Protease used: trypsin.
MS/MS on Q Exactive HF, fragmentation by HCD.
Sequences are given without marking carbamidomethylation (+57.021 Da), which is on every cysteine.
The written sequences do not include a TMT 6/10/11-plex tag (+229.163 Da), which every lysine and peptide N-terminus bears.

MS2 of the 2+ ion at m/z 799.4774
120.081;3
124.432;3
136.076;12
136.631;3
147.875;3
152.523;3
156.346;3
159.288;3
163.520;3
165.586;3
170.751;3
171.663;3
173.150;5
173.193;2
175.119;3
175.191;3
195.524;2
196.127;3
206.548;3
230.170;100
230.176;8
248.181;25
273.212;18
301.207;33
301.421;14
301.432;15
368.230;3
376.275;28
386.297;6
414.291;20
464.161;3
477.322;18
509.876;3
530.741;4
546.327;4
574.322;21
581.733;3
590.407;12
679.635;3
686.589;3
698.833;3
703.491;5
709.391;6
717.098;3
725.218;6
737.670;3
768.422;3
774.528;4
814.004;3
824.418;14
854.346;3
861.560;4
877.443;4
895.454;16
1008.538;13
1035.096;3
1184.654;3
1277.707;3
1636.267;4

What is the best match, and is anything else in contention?
AICYSALLTK (0.99)

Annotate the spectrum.
* 136.076 = imm(Y)
* 230.170 = cleaved tag
* 273.212 = a1
* 301.207 = b1
* 376.275 = y1
* 386.297 = a2
* 414.291 = b2
* 477.322 = y2
* 546.327 = a3
* 574.322 = b3
* 590.407 = y3
* 703.491 = y4
* 774.528 = y5
* 824.418 = b5
* 861.560 = y6
* 877.443 = b6-H2O
* 895.454 = b6
* 1008.538 = b7
* 1184.654 = y8

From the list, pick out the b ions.
b1, b2, b3, b5, b6 and b7.